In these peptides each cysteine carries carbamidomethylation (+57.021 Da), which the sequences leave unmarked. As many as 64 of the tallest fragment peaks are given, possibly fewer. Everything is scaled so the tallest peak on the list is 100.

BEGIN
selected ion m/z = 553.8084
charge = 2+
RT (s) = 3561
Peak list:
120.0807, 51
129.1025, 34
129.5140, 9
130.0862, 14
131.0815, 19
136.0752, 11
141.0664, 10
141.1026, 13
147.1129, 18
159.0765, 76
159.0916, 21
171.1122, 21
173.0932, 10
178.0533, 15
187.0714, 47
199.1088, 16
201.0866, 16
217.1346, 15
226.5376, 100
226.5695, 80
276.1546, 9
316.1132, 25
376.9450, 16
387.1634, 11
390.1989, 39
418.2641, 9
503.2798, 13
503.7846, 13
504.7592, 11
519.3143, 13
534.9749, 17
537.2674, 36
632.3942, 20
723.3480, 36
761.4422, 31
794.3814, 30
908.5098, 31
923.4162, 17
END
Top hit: TPFEITGTIK - 0.99
Modifications: none
Theoretical neutral mass: 1105.6019 Da
Precursor mass error: +0.3 ppm
Bond coverage: 7 of 9
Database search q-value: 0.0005
From protein: Copper amine oxidase N-terminal domain-containing protein (CBS1_02210, A0ABX5QQH7)
Protein positions: 37-46
Measured neutral mass: 1105.602 Da
Labelled peaks:
120.0807,immonium F
129.1025,y1-H2O
130.0862,y1-NH3
147.1129,y1
171.1122,a2
199.1088,b2
418.2641,y4
503.2798,y9^2
503.7846,y9^2 M+1
519.3143,y5
632.3942,y6
761.4422,y7
908.5098,y8

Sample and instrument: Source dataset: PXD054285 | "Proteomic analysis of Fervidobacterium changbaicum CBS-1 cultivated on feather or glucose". Organism of origin: Fervidobacterium changbaicum. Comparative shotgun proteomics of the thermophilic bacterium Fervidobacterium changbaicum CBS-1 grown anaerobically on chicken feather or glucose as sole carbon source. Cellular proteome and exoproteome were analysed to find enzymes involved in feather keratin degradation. Conditions of this sample: strain: CBS-1; genome: CP026721. The protease here was trypsin. The instrument was Orbitrap Exploris 480.